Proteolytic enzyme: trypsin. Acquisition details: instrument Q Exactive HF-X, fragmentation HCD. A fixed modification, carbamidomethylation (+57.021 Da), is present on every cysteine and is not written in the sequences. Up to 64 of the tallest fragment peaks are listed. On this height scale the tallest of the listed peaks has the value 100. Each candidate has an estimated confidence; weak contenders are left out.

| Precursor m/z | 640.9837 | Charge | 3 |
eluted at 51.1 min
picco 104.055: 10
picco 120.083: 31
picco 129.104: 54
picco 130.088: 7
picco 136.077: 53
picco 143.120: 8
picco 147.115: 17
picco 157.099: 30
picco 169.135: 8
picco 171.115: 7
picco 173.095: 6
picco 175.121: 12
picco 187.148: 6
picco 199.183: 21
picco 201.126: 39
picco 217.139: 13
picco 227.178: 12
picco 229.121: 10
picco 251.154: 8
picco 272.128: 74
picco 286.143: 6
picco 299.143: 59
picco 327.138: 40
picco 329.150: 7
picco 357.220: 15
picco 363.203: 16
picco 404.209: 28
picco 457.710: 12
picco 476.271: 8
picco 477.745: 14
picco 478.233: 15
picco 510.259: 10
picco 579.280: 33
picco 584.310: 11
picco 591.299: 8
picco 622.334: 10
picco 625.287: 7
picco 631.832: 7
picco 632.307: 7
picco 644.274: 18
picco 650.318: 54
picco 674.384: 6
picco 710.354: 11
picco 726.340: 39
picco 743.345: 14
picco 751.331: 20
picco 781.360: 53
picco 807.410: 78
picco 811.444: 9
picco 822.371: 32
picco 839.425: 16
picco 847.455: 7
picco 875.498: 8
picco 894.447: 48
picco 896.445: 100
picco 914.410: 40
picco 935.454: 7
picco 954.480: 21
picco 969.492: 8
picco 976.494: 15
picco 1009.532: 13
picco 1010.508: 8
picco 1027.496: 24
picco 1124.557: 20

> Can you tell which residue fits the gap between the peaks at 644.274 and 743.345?
The residue mass of valine (V) is 99.068, which matches the gap of 99.071.

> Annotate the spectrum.
175.121 is y(1); 363.203 is y(3); 478.233 is y(4); 579.280 is y(5); 650.318 is y(6); 781.360 is y(7); 894.447 is y(8); 896.445 is y(16)^2+; 644.274 is b(5); 743.345 is b(6); 914.410 is b(8); 457.710 is b(8)^2+; 1027.496 is b(9); 632.307 is y(6)-H2O; 104.055 is imm(M); 136.077 is imm(Y)

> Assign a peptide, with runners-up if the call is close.
EHDYVVNGILMATDSTR 0.99
Likely co-fragmented peptide: LHIGNSYTTIACDVMAR, 3+, precursor 641.32. Ions: 251.154 is b(2); 476.271 is y(4); 591.299 is y(5); 622.334 is b(6); 751.331 is y(6); 822.371 is y(7); 935.454 is y(8)